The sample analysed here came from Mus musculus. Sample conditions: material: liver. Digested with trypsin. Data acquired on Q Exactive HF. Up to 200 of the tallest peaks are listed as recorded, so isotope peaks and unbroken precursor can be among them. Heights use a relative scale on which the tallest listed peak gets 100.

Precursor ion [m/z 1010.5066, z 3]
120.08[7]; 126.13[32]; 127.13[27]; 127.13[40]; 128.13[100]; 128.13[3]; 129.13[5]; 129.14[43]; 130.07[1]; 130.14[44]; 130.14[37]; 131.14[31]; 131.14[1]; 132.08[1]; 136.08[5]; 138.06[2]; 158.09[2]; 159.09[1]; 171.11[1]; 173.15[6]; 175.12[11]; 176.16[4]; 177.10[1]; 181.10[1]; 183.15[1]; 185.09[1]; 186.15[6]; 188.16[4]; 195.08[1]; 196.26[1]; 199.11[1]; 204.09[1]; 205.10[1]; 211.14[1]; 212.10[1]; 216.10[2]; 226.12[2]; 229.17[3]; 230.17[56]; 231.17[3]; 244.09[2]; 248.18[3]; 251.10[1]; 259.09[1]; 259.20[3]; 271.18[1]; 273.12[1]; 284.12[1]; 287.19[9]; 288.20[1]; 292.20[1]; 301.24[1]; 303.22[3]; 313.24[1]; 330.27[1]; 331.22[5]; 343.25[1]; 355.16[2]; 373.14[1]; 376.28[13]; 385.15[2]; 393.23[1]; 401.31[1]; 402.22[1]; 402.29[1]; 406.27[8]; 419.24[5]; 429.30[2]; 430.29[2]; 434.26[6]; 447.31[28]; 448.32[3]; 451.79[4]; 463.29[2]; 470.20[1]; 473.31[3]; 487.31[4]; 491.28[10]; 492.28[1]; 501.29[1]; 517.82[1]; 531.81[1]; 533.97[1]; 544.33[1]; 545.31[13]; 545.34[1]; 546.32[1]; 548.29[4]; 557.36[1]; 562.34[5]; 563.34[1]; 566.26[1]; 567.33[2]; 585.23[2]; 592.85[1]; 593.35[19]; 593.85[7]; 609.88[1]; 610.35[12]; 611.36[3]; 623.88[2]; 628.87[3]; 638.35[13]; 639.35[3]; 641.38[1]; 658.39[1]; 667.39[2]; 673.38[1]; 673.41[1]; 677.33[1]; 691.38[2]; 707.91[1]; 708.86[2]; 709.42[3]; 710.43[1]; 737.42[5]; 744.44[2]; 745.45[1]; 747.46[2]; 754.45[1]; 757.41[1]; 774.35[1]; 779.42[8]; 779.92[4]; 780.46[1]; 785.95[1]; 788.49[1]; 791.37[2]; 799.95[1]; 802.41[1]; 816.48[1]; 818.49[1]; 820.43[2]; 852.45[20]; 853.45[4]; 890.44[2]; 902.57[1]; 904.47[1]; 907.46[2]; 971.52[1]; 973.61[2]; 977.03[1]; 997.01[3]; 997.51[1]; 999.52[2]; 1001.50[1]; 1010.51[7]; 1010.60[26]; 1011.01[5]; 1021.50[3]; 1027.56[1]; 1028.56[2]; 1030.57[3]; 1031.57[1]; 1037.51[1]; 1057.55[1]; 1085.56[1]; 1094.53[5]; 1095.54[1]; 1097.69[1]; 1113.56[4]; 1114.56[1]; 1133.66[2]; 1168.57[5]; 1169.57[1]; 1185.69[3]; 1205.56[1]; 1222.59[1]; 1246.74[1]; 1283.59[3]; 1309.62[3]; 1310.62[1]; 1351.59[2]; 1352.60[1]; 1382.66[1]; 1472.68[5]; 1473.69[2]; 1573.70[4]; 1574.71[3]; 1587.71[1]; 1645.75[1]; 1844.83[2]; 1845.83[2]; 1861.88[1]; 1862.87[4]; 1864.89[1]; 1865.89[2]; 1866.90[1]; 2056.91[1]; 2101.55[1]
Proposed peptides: {"(+229.16)-TVDK(+229.16)APDAWDYSQGFVNEEMIR": "99%"}
Modifications: a TMT 6/10/11-plex tag on the N-terminus and a TMT 6/10/11-plex tag on K4 | Elemental formula: C129[13C]8H207N31[15N]2O42S | Share of listed intensity explained: 66% | Bonds covered: 20 of 21 | Protein match: NADH-cytochrome b5 reductase 3 (Cyb5r3, Q9DCN2) | Peptide ends: one end was not made by the enzyme
Labelled peaks:
reporter ion 128.13
tag ion 230.17
reporter ion 130.14
reporter ion 129.14
reporter ion 127.13
reporter ion 130.14
reporter ion 126.13
reporter ion 131.14
reporter ion 127.13
b11-NH3++ 852.45
b7++ 593.35
b3 545.31
y1 175.12
b10++ 779.42
imm. F 120.08
precursor+++ 1010.51
b7++ iso1 593.85
b1 331.22
y12 1472.68
imm. Y 136.08
y3 419.24
y9 1094.53
reporter ion 129.13
b10++ iso1 779.92
b5++ 487.31
y4 548.29
b4++ 451.79
tag ion iso1 231.17
b7 1185.69
reporter ion 128.13
b8++ 628.87
a1 303.22
y11 1309.62
b14++ 997.01
y7 890.44
y6 791.37
y1-NH3 158.09
y15 iso1 1845.83
b2 430.29
y12 iso1 1473.69
y15 1844.83
b5 973.61
int. PDAWD 585.23
int. APDA 355.16
imm. W 159.09
b3 iso1 546.32
y17 2056.91
y5 677.33
int. DK(+229.16)AP 641.38
int. APD 284.12
y9 iso1 1095.54
y2-NH3 271.18
int. NEE 373.14
y13 1587.71
y2 288.20
y8 1037.51
y11 iso1 1310.62
b4 902.57
y10 1222.59
int. DK(+229.16)A 544.33
b12++ 904.47
a2 402.29
y10-NH3 1205.56
int. PDAW 470.20
y6-NH3 774.35
int. SQG 273.12
y3-NH3 402.22
b14++ iso1 997.51
reporter ion 131.14